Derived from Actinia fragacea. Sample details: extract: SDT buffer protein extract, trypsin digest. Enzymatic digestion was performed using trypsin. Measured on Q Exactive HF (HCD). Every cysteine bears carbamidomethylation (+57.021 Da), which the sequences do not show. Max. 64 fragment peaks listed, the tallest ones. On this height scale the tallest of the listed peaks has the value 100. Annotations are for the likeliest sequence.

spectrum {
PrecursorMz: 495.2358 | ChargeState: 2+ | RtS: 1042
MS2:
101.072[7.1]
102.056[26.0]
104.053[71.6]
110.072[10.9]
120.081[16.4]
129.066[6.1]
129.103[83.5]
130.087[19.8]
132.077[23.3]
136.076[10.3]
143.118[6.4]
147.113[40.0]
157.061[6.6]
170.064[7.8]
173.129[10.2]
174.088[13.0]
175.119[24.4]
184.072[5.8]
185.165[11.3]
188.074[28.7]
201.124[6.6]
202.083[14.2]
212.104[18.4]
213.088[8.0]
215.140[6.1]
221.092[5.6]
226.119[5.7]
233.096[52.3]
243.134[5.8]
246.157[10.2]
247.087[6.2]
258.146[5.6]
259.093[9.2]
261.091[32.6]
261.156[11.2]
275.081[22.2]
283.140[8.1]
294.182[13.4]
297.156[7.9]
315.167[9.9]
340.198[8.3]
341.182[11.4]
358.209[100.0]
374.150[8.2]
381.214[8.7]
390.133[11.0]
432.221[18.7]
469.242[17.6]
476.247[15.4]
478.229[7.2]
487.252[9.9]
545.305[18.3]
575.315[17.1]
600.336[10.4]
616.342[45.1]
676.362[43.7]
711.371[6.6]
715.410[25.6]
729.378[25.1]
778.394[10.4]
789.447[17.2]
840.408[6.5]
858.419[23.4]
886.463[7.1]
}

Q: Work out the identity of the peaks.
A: 147.11 y1 +K, 261.16 y2 +N, 358.21 y3 +P, 487.25 y4 +E, 600.34 y5 +L, 729.38 y6 +E, 858.42 y7 +E, 261.09 b2 +ME, 390.13 b3 +E, 129.10 y1-18, 130.09 y1-17, 340.20 y3-18, 341.18 y3-17, 469.24 y4-18, 711.37 y6-18, 840.41 y7-18, 233.10 a2, 102.06 imm(E), 104.05 imm(M)

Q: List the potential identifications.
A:
1. MEELEPNK [99%]